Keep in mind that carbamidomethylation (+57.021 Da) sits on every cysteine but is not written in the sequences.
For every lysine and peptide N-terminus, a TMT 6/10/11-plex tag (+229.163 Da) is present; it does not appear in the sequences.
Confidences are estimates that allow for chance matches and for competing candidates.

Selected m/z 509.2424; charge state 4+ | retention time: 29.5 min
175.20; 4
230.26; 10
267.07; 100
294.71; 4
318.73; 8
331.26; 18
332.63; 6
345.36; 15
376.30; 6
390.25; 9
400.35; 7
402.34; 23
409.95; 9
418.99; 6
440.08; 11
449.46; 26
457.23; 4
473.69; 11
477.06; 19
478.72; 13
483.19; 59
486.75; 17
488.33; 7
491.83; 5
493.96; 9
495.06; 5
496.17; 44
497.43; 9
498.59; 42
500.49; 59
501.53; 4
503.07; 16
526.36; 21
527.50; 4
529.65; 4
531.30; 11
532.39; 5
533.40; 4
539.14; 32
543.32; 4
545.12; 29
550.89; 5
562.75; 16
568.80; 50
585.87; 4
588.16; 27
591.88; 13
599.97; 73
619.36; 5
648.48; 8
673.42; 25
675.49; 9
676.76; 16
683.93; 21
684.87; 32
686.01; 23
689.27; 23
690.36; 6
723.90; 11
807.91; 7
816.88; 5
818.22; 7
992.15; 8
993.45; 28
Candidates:
1. HCHDGTNFFTGEAGVR, probability 0.99
Modifications: only the fixed ones; Share of listed intensity explained: 41%; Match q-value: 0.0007; Species: Homo sapiens
Peak annotations: y1+ at 175.20; y6++ at 294.71; y3+ at 331.26; b3++ at 332.63; y7++ at 345.36; b4++ at 390.25; y4+ at 402.34; b9+++ at 449.46; b10+++ or y9-H2O++ at 483.19; b7++ at 526.36; y5+ at 531.30; y5+ 13C at 532.39; b12+++ at 545.12; b13+++ at 568.80; y6+ at 588.16; y11++ or b8++ at 599.97; y12-H2O++ at 619.36; b9++ at 673.42; y7+ at 689.27; y7+ 13C at 690.36; b10++ at 723.90; b12-H2O++ at 807.91; b12++ at 816.88

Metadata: This sample is of Homo sapiens origin. Sample conditions: run type: fraction series; material: hiPSC-derived pancreatic endocrine cells and adult pancreatic islets (mixed in TMT pool); extract: basic pH reversed-phase peptide fraction. Enzyme: trypsin. MS2 spectra: CID, acquired on Orbitrap Fusion. Fragments were measured at unit resolution, so match them within 0.5 m/z.